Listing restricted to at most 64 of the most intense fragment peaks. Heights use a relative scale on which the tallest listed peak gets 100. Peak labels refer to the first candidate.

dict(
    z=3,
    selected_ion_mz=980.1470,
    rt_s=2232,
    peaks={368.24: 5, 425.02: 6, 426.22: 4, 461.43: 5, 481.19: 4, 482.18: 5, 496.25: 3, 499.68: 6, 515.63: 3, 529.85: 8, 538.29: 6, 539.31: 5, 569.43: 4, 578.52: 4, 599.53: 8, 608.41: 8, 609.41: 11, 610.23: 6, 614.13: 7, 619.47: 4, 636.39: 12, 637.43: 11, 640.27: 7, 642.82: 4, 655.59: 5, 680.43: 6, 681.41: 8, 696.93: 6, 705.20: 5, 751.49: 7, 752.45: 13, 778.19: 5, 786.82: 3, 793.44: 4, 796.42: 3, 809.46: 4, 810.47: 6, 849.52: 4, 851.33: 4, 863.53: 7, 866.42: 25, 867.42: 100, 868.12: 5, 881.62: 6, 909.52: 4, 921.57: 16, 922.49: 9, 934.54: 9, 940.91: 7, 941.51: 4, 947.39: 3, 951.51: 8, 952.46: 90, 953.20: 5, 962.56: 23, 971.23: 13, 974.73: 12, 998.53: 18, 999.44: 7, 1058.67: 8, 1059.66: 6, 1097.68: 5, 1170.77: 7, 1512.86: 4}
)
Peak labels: y(9) at 998.53; y(10) +V at 1097.68; y(15) at 1512.86; y(19)++ at 940.91; y(23)++ at 1170.77; b(5) at 599.53; b(7) +PP at 793.44; b(8)++ +Q at 461.43; b(9) +H at 1058.67; b(9)++ at 529.85; b(10)++ +P at 578.52; b(15)++ at 778.19; b(19)++ at 971.23; b(8) or b(18)++ at 921.57; y(9) isotope at 999.44; b(9) isotope at 1059.66
Hits:
  VLRTEPPQHPATVGAGDDVPEGENPEAR, probable, 90%
Modified residues: none; Elemental formula: C124H196N38O45; Theoretical neutral mass: 2937.4217 Da; Error: -0.9 ppm; Matched intensity: 20%; Cleavages seen: 9 of 27; From protein: NADH-quinone oxidoreductase, E subunit (Mchl_1210, B7KQ62); Residues the ladder does not order: V1-E5, A11-V13, G14-A15, G16-D18, P20-R28

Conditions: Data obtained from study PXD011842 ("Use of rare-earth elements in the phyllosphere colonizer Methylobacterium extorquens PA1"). Origin (species): Methylorubrum extorquens PA1. The sample: strain: PA1; material: bacterial cells. Proteins were digested with trypsin. Fragment spectra were generated by HCD and measured on Orbitrap Fusion. Fragment masses are of low resolution, good to about 0.5 m/z.